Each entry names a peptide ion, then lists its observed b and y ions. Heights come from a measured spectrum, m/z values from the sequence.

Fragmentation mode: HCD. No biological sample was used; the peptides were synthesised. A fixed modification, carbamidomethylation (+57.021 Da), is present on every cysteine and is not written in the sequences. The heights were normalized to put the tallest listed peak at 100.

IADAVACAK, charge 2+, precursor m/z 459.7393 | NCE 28
147.113  17% = y(1), 185.128  36% = b(2), 300.155  17% = b(3), 371.193  9% = b(4), 378.181  5% = y(3), 403.197  2% = y(8) 2+,
449.218  21% = y(4), 548.286  25% = y(5), 619.323  22% = y(6), 734.350  100% = y(7), 805.387  59% = y(8)

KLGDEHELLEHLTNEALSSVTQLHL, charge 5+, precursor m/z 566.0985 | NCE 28
132.102  16% = y(1), 269.161  27% = y(2), 306.179  10% = y(5) 2+, 382.245  14% = y(3), 399.229  5% = y(7) 2+, 405.193  5% = b(7) 2+,
414.235  5% = b(4), 442.745  7% = y(8) 2+, 510.303  10% = y(4), 518.277  5% = b(9) 2+, 543.946  13% = b(14) 3+, 586.960  91% = b(15) 3+,
610.639  100% = b(16) 3+, 611.351  84% = y(5), 651.328  7% = b(11) 2+, 677.344  9% = b(18) 3+, 707.870  7% = b(12) 2+, 710.420  20% = y(6),
758.394  8% = b(13) 2+, 797.452  17% = y(7), 879.936  58% = b(15) 2+, 884.484  13% = y(8), 915.455  81% = b(16) 2+, 971.997  10% = b(17) 2+

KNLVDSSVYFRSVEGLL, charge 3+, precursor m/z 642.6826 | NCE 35
132.102  100% = y(1), 243.145  10% = b(2), 245.186  23% = y(2), 302.207  2% = y(3), 356.229  11% = b(3), 455.298  15% = b(4),
570.325  14% = b(5), 655.349  8% = b(11) 2+, 657.357  3% = b(6), 698.865  13% = b(12) 2+, 744.389  18% = b(7), 748.399  16% = b(13) 2+,
773.452  4% = y(7), 812.920  17% = b(14) 2+, 841.431  78% = b(15) 2+, 843.457  17% = b(8), 897.973  19% = b(16) 2+, 920.520  14% = y(8),
1006.520  4% = b(9), 1083.583  18% = y(9)

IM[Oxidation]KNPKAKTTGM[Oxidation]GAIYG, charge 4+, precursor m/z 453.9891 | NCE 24
239.103  35% = y(2), 261.127  4% = b(2), 364.710  1% = b(6) 2+, 389.222  2% = b(3), 400.228  1% = b(7) 2+, 464.244  7% = b(13) 3+,
487.923  100% = b(14) 3+, 503.265  3% = b(4), 525.618  42% = b(15) 3+, 565.324  2% = b(10) 2+, 579.972  1% = b(16) 3+, 593.834  1% = b(11) 2+,
667.352  2% = b(12) 2+, 695.863  2% = b(13) 2+, 731.381  56% = b(14) 2+, 787.923  19% = b(15) 2+, 799.449  1% = b(7)

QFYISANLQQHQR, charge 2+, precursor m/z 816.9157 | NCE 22
175.119  10% = y(1), 276.134  28% = b(2), 303.178  27% = y(2), 439.198  48% = b(3), 440.236  27% = y(3), 541.279  9% = y(9) 2+,
552.282  9% = b(4), 568.295  28% = y(4), 679.352  57% = y(11) 2+, 696.354  25% = y(5), 809.438  23% = y(6), 923.481  31% = y(7),
994.518  48% = y(8), 1065.536  9% = b(9), 1081.550  100% = y(9), 1194.634  43% = y(10), 1330.654  12% = b(11), 1357.697  32% = y(11)

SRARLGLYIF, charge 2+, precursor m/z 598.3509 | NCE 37
166.086  43% = y(1), 244.140  10% = b(2), 279.170  24% = y(2), 321.196  10% = b(6) 2+, 377.738  21% = b(7) 2+, 459.269  100% = b(8) 2+,
515.811  27% = b(9) 2+, 554.835  9% = y(9) 2+, 641.384  5% = b(6), 881.524  7% = y(7), 917.532  16% = b(8), 952.561  37% = y(8)

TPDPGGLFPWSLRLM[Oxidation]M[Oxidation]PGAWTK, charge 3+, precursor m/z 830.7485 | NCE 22
147.113  9% = y(1), 199.108  29% = b(2), 248.160  10% = y(2), 314.135  100% = b(3), 525.230  6% = b(6), 638.314  11% = b(7),
711.865  5% = y(12) 2+, 785.383  13% = b(8), 853.431  44% = y(14) 2+, 916.447  5% = b(16) 2+, 926.966  29% = y(15) 2+, 983.508  9% = y(16) 2+,
1012.018  14% = y(17) 2+, 1040.529  16% = y(18) 2+, 1066.506  7% = y(9), 1068.515  6% = b(10), 1089.055  94% = y(19) 2+, 1122.042  8% = b(20) 2+,
1146.569  28% = y(20) 2+

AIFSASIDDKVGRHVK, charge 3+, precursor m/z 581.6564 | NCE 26
147.113  1% = y(1), 185.128  17% = b(2), 246.181  1% = y(2), 332.197  3% = b(3), 383.240  1% = y(3), 412.267  1% = y(7) 2+,
419.229  1% = b(4), 469.780  1% = y(8) 2+, 490.266  1% = b(5), 527.294  1% = y(9) 2+, 583.836  1% = y(10) 2+, 596.363  1% = y(5),
627.352  10% = y(11) 2+, 662.870  15% = y(12) 2+, 695.431  1% = y(6), 706.386  35% = y(13) 2+, 779.920  100% = y(14) 2+, 823.526  1% = y(7),
836.462  1% = y(15) 2+, 920.436  1% = b(9), 938.553  1% = y(8), 1053.580  1% = y(9)

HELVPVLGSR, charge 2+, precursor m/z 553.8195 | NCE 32
175.119  5% = y(1), 262.151  1% = y(2), 267.109  78% = b(2), 288.661  1% = b(5) 2+, 314.692  2% = y(6) 2+, 319.172  3% = y(3),
380.193  32% = b(3), 432.257  3% = y(4), 479.261  29% = b(4), 531.325  2% = y(5), 576.314  1% = b(5), 628.378  100% = y(6),
675.382  1% = b(6), 727.446  28% = y(7), 788.466  1% = b(7), 840.530  73% = y(8), 845.488  1% = b(8), 969.573  42% = y(9)

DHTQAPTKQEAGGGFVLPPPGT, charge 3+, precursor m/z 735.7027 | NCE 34
120.066  19% = y(1), 253.093  49% = b(2), 274.140  34% = y(3), 354.141  14% = b(3), 371.193  99% = y(4), 468.245  100% = y(5),
482.199  14% = b(4), 553.237  43% = b(5), 581.329  7% = y(6), 689.821  8% = b(14) 2+, 763.355  26% = b(15) 2+, 812.889  14% = b(16) 2+,
862.454  8% = y(18) 2+, 879.432  6% = b(8)